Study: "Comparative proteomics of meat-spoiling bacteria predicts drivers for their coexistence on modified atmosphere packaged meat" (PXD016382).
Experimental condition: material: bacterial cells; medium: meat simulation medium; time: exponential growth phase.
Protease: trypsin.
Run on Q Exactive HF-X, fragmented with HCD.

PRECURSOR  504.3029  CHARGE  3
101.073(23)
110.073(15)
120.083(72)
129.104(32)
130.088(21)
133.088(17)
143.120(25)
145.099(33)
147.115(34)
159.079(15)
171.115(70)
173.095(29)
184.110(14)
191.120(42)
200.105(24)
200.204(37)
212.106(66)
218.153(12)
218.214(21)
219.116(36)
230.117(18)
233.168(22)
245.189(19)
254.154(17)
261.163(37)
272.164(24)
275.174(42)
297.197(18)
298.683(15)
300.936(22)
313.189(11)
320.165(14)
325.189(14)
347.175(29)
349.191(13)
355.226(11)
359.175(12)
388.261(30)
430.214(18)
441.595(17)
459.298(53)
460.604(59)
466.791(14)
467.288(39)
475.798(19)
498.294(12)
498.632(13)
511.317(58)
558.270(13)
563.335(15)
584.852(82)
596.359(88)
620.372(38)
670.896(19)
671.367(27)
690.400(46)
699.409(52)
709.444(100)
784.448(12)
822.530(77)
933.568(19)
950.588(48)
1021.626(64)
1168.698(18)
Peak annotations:
709.444	y7
596.359	y6
584.852	y11^2
822.530	y8
120.083	imm(F)
171.115	b2
212.106	int GTA-H2O
1021.626	y10
511.317	y10^2
459.298	y5
699.409	y14^2
950.588	y9
690.400	y14-H2O^2
275.174	y3
191.120	int AF-CO
467.288	y9-NH3^2
620.372	y12^2
219.116	int AF
147.115	y1
145.099	int TA-CO
129.104	y1-H2O
388.261	y4
347.175	int FAQ
173.095	int TA
143.120	a2
200.105	int AQ
272.164	b3
101.073	imm(Q)
130.088	y1-NH3
933.568	y9-NH3
475.798	y9^2
670.896	y13^2
1168.698	y11
230.117	int GTA
254.154	b3-H2O
159.079	int GT
298.683	y6^2
110.073	imm(H)
325.189	b4-H2O
320.165	int TAF
498.632	precursor-NH3^3
784.448	b8-H2O
218.153	y2
498.294	precursor-H2O^3
313.189	int AQI
355.226	y7^2
Best hit: IGTAFAQILHALGAK
Estimated probability: 0.99
Modified residues: none; Precursor mass error: +13.3 ppm; Matched intensity: 81%; Precursor neutral mass: 1509.887 Da